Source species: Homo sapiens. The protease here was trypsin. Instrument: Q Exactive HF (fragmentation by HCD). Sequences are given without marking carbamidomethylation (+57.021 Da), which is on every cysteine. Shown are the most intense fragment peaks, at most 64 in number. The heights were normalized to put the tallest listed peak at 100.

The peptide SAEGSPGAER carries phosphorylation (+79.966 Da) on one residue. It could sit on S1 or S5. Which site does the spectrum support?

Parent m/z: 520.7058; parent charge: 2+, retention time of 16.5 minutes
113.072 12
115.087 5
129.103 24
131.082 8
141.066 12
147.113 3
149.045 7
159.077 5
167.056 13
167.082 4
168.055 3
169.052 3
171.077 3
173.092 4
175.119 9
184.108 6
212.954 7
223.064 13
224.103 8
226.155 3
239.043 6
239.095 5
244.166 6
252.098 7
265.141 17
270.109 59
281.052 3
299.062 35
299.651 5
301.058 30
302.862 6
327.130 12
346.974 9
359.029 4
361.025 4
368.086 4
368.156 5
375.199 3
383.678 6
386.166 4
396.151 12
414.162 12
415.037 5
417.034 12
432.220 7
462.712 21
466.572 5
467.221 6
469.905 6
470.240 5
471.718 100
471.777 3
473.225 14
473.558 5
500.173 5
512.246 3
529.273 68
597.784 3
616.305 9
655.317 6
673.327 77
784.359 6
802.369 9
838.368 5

The modification is placed on S1, which gives S[Phospho]AEGSPGAER. The observation of y6 at 616.305, y7 at 673.327 and y8 at 802.369 is consistent with S1 and inconsistent with S5.

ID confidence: 99%
What each peak is:
| m/z | ion |
|---|---|
| 175.119 | y1 |
| 375.199 | y3 |
| 432.220 | y4 |
| 529.273 | y5 |
| 265.141 | y5^2+ |
| 616.305 | y6 |
| 673.327 | y7 |
| 802.369 | y8 |
| 239.043 | b2 |
| 368.086 | b3 |
| 512.246 | y5-NH3 |
| 299.651 | y6-H2O^2+ |
| 655.317 | y7-H2O |
| 784.359 | y8-H2O |
| 141.066 | b2-H3PO4 |
| 270.109 | b3-H3PO4 |
| 327.130 | b4-H3PO4 |
| 414.162 | b5-H3PO4 |
| 471.718 | prec-H3PO4^2+ |